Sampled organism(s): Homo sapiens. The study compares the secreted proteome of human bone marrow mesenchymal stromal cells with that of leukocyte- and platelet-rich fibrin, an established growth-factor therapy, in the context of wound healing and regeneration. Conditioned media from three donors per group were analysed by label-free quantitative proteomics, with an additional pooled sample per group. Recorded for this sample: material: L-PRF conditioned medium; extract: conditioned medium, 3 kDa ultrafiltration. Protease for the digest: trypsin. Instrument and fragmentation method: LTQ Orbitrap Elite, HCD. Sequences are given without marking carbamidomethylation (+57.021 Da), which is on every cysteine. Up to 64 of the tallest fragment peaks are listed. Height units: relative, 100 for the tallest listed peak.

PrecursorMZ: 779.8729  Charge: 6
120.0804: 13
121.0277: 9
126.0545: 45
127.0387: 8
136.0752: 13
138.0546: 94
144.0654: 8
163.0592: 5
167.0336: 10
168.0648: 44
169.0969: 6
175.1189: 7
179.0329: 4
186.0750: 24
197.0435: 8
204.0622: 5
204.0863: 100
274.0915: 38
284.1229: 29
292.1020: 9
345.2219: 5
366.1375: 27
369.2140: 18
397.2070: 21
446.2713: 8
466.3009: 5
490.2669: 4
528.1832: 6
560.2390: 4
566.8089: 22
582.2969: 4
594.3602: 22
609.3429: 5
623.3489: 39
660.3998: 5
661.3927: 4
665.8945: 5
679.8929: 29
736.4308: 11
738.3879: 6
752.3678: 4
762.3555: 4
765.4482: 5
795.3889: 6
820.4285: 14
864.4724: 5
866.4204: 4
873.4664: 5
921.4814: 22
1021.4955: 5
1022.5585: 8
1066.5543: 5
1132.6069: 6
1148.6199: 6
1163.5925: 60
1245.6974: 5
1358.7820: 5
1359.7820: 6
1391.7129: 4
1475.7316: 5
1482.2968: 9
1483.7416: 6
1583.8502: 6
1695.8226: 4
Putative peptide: LSLHRPALEDLLLGSEAN[+1710.5977]LTCTLTGLR, 0.90
Modifications: an N-glycan of composition HexNAc3Hex5NeuAc1 on N18
Chemical formula: C193H325N41O89S
Calculated monoisotopic mass: 4673.1886 Da
Mass error: +1.1 ppm
Explained intensity: 61%
Bond coverage: 11 of 26
Neutral mass: 4673.194 Da
Residues the ladder does not order: L1-D10, G14-A17, N18-L19, T22-L23, G25-L26
Matched peaks: 175.1189 y1 +R; 345.2219 y3 +GL; 446.2713 y4 +T; 660.3998 y6 +TL; 820.4285 y7 +C; 921.4814 y8 +T; 1148.6199 y10 +NL; 1132.6069 b10; 566.8089 b10^2; 1245.6974 b11 +L; 623.3489 b11^2; 1358.7820 b12 +L; 679.8929 b12^2; 736.4308 b13^2 +L; 1475.7316 y14-NH3; 864.4724 b16-NH3^2; 138.0546 HexNAc fragment; 144.0654 HexNAc fragment; 168.0648 HexNAc-2H2O; 186.0750 HexNAc-H2O; 204.0863 HexNAc; 274.0915 NeuAc-H2O; 292.1020 NeuAc; 366.1375 HexHexNAc; 528.1832 Hex2HexNAc; 1482.2968 Y0^2; 1583.8502 Y1^2; 169.0969 internal PA; 1359.7820 b12 M+1